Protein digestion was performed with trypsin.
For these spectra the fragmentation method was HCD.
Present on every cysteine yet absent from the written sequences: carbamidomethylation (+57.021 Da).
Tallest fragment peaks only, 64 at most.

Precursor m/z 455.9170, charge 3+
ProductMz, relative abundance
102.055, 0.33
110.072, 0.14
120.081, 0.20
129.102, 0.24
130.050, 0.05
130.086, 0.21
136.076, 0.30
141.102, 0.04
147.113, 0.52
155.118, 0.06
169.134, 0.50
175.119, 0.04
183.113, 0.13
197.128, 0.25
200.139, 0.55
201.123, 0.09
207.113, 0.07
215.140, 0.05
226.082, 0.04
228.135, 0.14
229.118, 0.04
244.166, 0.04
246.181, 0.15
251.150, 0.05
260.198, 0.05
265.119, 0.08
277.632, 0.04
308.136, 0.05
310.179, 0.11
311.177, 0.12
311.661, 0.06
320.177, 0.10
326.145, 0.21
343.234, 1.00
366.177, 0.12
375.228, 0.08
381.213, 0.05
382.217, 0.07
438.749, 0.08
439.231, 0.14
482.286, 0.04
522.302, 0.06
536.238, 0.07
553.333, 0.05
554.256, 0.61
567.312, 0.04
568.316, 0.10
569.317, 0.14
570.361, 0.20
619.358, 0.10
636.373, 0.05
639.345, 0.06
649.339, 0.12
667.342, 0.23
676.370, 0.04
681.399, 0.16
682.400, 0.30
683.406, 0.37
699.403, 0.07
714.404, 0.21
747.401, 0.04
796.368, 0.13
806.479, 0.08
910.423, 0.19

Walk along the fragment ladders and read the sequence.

The precursor m/z of 455.9170 at charge 3+ translates to a neutral mass of 1364.729 Da.

Starting from water plus a proton (19.018), the y series reads from the C-terminus:
y1 147.113: +128.095 = K
y2 246.181: +99.068 = V
y3 343.234: +97.053 = P
y5 570.361: +227.127 = a gap, perhaps A + R, or L/I + N, or Q + V
y6 699.403: +129.042 = E
From the end of the y ladder to the whole peptide (MH+): 666.33 = an unresolved gap

The b-ion series, read from the N-terminus, with a start of 1.007 (one proton):
b? 326.145: +325.138 = an unresolved gap
b? 439.231: +113.086 = L/I
b? 554.256: +115.025 = D
b? 667.342: +113.086 = L/I
b? 910.423: +243.081 = a gap, perhaps D + Q, or E + N, or G + W

Given the precursor mass, the b ion at 910.423 and the y ion at 570.361 break bonds that are 114.04 apart: N
Given the precursor mass, the b ion at 910.423 and the y ion at 343.234 break bonds that are 113.09 apart: L/I

The steps fix [325.138 Da]LDLENLPVK, where a mass stands for residues that they leave open. Mass does not tell L from I, so L stands for either.

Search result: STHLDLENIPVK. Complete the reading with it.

Gap 325.138 -> STH (325.139)
Peptide mass: 1364.730 Da (calculated).

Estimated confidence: almost certain, 99%
Peak labels:
147.113,y1 +K
246.181,y2 +V
343.234,y3 +P
570.361,y5 +NI
699.403,y6 +E
326.145,b3 +STH
439.231,b4 +L
554.256,b5 +D
277.632,b5^2
667.342,b6 +L
910.423,b8 +EN
129.102,y1-18
130.086,y1-17
553.333,y5-17
681.399,y6-18
308.136,b3-18
639.345,a6
169.134,int(PV-28)
197.128,int(PV)
200.139,int(NI-28)
201.123,int(LD-28)
228.135,int(NI)
229.118,int(LD)
251.150,int(HL)
366.177,int(HLD)
102.055,E immonium
110.072,H immonium